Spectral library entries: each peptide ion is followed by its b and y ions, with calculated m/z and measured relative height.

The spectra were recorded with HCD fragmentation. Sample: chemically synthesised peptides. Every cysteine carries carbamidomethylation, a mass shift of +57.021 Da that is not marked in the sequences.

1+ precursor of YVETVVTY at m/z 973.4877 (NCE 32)
182.081 3 y(1)
263.139 100 b(2)
283.129 18 y(2)
392.182 42 b(3)
493.229 57 b(4)
592.298 22 b(5)
691.366 4 b(6)

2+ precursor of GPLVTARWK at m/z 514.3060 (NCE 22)
147.113 8 y(1)
155.081 28 b(2)
268.166 48 b(3)
333.192 7 y(2)
367.234 29 b(4)
380.727 8 y(6)^2
437.269 11 y(7)^2
441.253 3 b(8)^2
468.282 9 b(5)
485.795 12 y(8)^2
489.293 5 y(3)
539.319 2 b(6)
560.330 23 y(4)
661.378 100 y(5)
695.420 9 b(7)
760.446 49 y(6)
873.531 18 y(7)
881.499 7 b(8)

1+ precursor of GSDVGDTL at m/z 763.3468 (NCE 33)
145.061 4 b(2)
233.150 27 y(2)
260.088 100 b(3)
359.156 18 b(4)
416.178 11 b(5)
531.205 8 b(6)
632.252 14 b(7)

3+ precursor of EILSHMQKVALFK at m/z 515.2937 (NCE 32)
147.113 42 y(1)
243.134 13 b(2)
289.189 2 y(5)^2
294.181 43 y(2)
353.237 3 y(6)^2
356.178 2 b(6)^2
407.265 14 y(3)
443.250 3 b(4)
478.302 38 y(4)
482.786 9 y(8)^2
551.315 68 y(9)^2
569.308 3 b(10)^2
577.371 25 y(5)
594.832 100 y(10)^2
651.374 99 y(11)^2
699.384 5 b(12)^2
705.466 14 y(6)
707.916 4 y(12)^2
833.524 14 y(7)
964.565 23 y(8)
1101.624 3 y(9)